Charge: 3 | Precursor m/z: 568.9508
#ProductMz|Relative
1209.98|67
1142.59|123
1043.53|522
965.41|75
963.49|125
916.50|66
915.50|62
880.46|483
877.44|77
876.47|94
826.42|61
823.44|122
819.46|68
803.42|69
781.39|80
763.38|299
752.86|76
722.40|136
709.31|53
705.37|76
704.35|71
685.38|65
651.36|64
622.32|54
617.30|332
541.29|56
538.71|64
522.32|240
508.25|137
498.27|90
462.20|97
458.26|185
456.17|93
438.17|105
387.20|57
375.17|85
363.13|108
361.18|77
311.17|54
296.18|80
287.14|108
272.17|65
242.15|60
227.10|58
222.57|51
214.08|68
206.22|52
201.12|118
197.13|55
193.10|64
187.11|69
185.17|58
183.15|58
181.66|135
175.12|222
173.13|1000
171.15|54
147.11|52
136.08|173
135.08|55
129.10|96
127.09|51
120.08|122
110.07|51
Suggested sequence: SISSGMVYGTAEPLHR (confident, 99%)
Mods: none; Elemental formula: C73H117N21O24S; Theoretical neutral mass: 1703.8301 Da; Matched intensity: 47%; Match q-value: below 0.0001; Taxon: Mycobacterium tuberculosis; Precursor neutral mass: 1703.831 Da; Residues the ladder does not order: S1-I2, S3-M6, P13-H15
Fragment annotation:
* 110.07 = imm. H
* 136.08 = imm. Y
* 173.13 = a2
* 175.12 = y1
* 201.12 = b2
* 227.10 = internal-EP
* 363.13 = internal-SSGM
* 375.17 = internal-SGMV
* 522.32 = y4
* 651.36 = y5
* 705.37 = y6-17
* 722.40 = y6
* 752.86 = y14^2
* 823.44 = y7
* 880.46 = y8
* 1043.53 = y9
* 1142.59 = y10

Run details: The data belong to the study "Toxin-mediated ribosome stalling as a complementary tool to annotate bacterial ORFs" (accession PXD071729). This sample is of Mycobacterium tuberculosis H37Rv origin. Protease used: trypsin. The mass spectrometer used for acquisition was Orbitrap Eclipse.